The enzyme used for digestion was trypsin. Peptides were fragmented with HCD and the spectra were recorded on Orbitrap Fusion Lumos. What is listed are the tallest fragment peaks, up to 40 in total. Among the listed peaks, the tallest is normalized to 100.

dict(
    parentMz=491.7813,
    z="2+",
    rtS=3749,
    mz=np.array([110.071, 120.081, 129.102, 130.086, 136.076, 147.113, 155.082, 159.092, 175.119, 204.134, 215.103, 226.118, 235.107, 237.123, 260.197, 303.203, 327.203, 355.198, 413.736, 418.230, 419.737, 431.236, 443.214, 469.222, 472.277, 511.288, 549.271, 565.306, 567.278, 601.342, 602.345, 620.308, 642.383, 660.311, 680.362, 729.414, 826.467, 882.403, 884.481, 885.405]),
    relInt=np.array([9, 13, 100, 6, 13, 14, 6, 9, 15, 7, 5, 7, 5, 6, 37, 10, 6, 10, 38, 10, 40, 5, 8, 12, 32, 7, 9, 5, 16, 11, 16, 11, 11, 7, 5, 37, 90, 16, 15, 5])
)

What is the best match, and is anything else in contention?
[Carbamidomethyl]-VPSGLPDLK (85%)

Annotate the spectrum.
129.102 a1; 130.086 y1-NH3; 147.113 y1; 260.197 y2; 355.198 internal PSGL; 413.736 y8++; 472.277 y4; 511.288 b5; 567.278 internal PSGLPD; 642.383 y6; 729.414 y7; 826.467 y8

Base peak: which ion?
m/z 129.102, ion a1, the first residue (V), charge 1+, minus CO.

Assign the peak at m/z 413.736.
The peak at m/z 413.736 is the ion y8++, which here means the last 8 residues (PSGLPDLK), charge 2+.

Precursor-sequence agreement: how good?
Calc. m/z 491.7820, error -1.5 ppm.